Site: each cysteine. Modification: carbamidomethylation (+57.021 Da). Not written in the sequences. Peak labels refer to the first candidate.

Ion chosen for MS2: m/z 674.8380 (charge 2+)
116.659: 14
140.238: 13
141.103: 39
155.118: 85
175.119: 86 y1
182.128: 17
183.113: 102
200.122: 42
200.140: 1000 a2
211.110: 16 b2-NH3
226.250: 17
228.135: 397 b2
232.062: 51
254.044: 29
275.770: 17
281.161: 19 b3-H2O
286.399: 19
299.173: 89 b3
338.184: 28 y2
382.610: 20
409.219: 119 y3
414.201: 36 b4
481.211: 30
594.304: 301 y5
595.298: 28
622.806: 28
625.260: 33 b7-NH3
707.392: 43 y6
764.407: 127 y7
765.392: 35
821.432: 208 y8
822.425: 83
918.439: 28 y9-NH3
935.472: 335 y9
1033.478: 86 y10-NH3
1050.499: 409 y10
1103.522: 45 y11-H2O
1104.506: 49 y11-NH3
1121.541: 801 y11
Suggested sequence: NIADNGGLGQAYR
Estimated confidence: 0.99
Lower-ranked matches: n/a
Precursor mass error: +6.2 ppm; Cleavages seen: 10 of 12; Taxon: Homo sapiens; Neutral mass: 1347.661 Da

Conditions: The sample originates from Homo sapiens. Fragmentation used: HCD.